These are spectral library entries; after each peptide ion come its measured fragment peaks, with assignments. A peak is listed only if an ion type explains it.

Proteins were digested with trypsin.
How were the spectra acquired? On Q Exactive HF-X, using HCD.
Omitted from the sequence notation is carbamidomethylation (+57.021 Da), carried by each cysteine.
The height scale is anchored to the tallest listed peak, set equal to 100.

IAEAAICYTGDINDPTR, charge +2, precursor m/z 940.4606
• 157.14 → 13.1 (a2),
• 185.13 → 29.5 (b2),
• 201.09 → 13.1 (internal AE),
• 256.17 → 13.6 (internal AAI),
• 272.13 → 32.3 (internal AEA),
• 314.18 → 26.2 (b3),
• 343.16 → 43.6 (internal DIN),
• 373.22 → 71.7 (y3),
• 385.21 → 29.2 (b4),
• 428.26 → 20.9 (a5),
• 456.25 → 66.5 (b5),
• 569.34 → 14.6 (b6),
• 602.30 → 12.3 (y5),
• 715.38 → 18.3 (y6),
• 887.43 → 33.5 (y8),
• 988.48 → 44.2 (y9),
• 1151.55 → 51.4 (y10),
• 1311.58 → 100.0 (y11),
• 1424.66 → 40.2 (y12),
• 1495.71 → 20.8 (y13)
How sure: high

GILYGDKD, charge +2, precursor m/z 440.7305
• 136.08 → 100.0 (Imm-Y),
• 143.12 → 91.2 (a2),
• 171.12 → 30.8 (b2),
• 244.13 → 9.4 (y2-H2O),
• 262.14 → 20.4 (y2),
• 284.20 → 10.4 (b3),
• 434.19 → 35.2 (y4),
• 597.26 → 40.0 (y5),
• 710.34 → 26.0 (y6)
How sure: high

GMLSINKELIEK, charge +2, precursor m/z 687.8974
• 129.10 → 68.4 (y1-H2O),
• 130.09 → 44.2 (y1-NH3),
• 147.11 → 100.0 (y1),
• 161.08 → 56.0 (a2),
• 189.07 → 86.3 (b2),
• 258.15 → 57.9 (y2-H2O),
• 276.16 → 61.1 (y2),
• 302.16 → 31.1 (b3),
• 371.18 → 37.0 (b4-H2O),
• 537.32 → 60.5 (y9++),
• 593.86 → 68.4 (y10++),
• 873.51 → 71.8 (y7),
• 1073.64 → 76.9 (y9)
How sure: high